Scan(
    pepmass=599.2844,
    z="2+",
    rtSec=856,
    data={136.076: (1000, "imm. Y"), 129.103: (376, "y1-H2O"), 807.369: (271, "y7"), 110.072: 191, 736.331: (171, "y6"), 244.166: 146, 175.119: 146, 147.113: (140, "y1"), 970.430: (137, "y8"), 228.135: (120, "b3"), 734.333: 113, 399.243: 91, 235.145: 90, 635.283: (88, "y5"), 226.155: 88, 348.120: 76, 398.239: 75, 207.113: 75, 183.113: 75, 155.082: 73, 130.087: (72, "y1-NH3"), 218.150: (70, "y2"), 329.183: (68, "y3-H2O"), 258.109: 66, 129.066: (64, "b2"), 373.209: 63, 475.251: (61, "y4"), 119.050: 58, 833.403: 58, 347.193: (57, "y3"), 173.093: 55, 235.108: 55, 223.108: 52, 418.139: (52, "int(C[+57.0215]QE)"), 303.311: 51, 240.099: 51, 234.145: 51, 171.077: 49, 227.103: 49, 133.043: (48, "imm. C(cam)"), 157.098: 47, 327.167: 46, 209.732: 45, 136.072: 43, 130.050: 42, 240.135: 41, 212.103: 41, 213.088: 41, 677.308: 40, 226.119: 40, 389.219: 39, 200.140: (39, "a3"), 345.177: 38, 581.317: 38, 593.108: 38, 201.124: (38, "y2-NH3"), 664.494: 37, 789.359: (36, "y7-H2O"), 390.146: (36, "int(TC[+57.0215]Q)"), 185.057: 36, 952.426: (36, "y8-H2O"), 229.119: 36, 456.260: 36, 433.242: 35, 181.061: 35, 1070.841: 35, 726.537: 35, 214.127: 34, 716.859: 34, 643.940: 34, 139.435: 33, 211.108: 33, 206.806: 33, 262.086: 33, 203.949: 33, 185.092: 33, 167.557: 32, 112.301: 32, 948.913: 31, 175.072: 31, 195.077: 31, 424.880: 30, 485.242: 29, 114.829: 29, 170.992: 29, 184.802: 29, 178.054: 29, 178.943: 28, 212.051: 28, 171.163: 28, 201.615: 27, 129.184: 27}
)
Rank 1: AGVYATC[+57.0215]QEAK
Confidence: firm, 99%
Modified residues: carbamidomethylation on C7; Precursor error: +3.9 ppm; Share of listed intensity explained: 46%; Backbone bonds with an ion: 9 of 10; Precursor neutral mass: 1196.554 Da; Order taken from the database: A1-G2

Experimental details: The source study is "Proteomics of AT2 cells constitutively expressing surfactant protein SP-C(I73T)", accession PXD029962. The analysed material came from Mus musculus. Experimental condition: strain: C57BL/6J; material: isolated lung alveolar type 2 cells; genotype: wild type (WT/CreERT). Digestion protease: trypsin. These are HCD spectra acquired on Q Exactive HF.